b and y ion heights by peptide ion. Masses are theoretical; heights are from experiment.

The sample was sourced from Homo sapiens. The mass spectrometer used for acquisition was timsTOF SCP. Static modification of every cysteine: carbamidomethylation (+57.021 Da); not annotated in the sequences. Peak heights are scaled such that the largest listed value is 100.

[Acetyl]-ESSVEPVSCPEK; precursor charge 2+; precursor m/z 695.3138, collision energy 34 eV
373.2082; 100 (y3)
816.3920; 30 (y7)
945.4346; 43 (y8)
1017.4194; 32 (b9)
1044.5031; 27 (y9)
1114.4722; 10 (b10)
1243.5146; 34 (b11)

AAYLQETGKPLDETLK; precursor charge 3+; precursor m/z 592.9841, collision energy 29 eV
306.1448; 55 (b3)
490.2871; 32 (y4)
615.8325; 34 (y11++)
679.8618; 64 (y12++)
718.3981; 20 (y6)
736.4037; 47 (y13++)
815.4509; 41 (y7)
817.9354; 100 (y14++)
853.4540; 40 (y15++)
1101.6150; 18 (y10)

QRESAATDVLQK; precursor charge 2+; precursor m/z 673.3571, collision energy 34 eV
275.1714; 73 (y2)
487.3239; 77 (y4)
572.2787; 100 (b5)
602.3508; 58 (y5)
859.3904; 55 (b8)
932.5048; 73 (y9)
958.4589; 91 (b9)
1071.5430; 52 (b10)

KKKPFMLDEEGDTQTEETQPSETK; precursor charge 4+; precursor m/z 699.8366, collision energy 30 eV
561.2878; 100 (y5)
689.3464; 80 (y6)
709.8528; 50 (b12++)
760.3767; 86 (b13++)
790.3941; 52 (y7)
824.4060; 50 (b14++)
1149.5270; 42 (y10)

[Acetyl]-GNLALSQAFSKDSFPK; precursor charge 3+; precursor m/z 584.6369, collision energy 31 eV
297.1501; 32 (y5++)
327.1663; 65 (b3)
398.2034; 37 (b4)
637.8224; 7 (b12++)
677.8537; 97 (y12++)
713.3723; 100 (y13++)
726.3781; 25 (b7)
769.9143; 33 (y14++)

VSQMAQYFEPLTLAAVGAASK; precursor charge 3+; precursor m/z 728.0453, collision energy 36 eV
234.1448; 36 (y2)
305.1819; 34 (y3)
315.1663; 20 (b3)
394.2372; 33 (y9++)
433.2405; 39 (y5)
446.2068; 23 (b4)
517.2439; 31 (b5)
532.3090; 69 (y6)
549.8295; 58 (y12++)
603.3461; 53 (y7)
645.3025; 53 (b6)
674.3832; 100 (y8)
787.4672; 30 (y9)
808.3658; 36 (b7)
888.5149; 36 (y10)
955.4342; 21 (b8)
1001.5990; 65 (y11)
1084.4768; 29 (b9)
1098.6517; 16 (y12)
1294.6136; 26 (b11)

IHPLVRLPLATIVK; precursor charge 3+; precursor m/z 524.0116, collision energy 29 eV
246.1812; 36 (y2)
251.1503; 54 (b2)
359.2653; 29 (y3)
460.3130; 20 (y4)
505.8397; 44 (y9++)
520.3424; 40 (b9++)
555.3739; 22 (y10++)
555.8610; 8 (b10++)
606.3848; 35 (b11++)
611.9159; 31 (y11++)
644.4341; 26 (y6)
660.4423; 100 (y12++)
662.9268; 30 (b12++)
716.4566; 17 (b6)
728.9717; 41 (y13++)
741.4869; 28 (y7)
854.5710; 22 (y8)
1324.8463; 3 (b12)

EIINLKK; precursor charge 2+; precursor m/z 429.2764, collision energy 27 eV
243.1339; 31 (b2)
275.2078; 47 (y2)
356.2180; 20 (b3)
388.2918; 33 (y3)
470.2609; 18 (b4)
502.3347; 68 (y4)
615.4188; 100 (y5)
711.4399; 28 (b6)
728.5029; 37 (y6)

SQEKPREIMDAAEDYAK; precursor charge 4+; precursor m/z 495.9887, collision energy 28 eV
218.1499; 69 (y2)
345.1405; 71 (b3)
363.6983; 81 (b6++)
381.2133; 53 (y3)
428.2196; 89 (b7++)
473.2354; 82 (b4)
484.7616; 62 (b8++)
496.2402; 47 (y4)
507.2159; 24 (y9++)
550.2819; 72 (b9++)
607.7953; 100 (b10++)
625.2828; 52 (y5)
643.3139; 70 (b11++)
696.3199; 51 (y6)
743.3538; 41 (b13++)
754.8561; 73 (y13++)
767.3570; 37 (y7)
855.4319; 23 (b7)
968.5160; 63 (b8)

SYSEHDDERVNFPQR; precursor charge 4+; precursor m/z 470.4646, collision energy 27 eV
303.1775; 86 (y2)
338.1347; 91 (b3)
400.2303; 94 (y3)
458.7592; 100 (y7++)
523.2805; 95 (y8++)
580.7940; 43 (y9++)
638.3074; 80 (y10++)
706.8369; 93 (y11++)
760.4100; 9 (y6)
814.8742; 89 (y13++)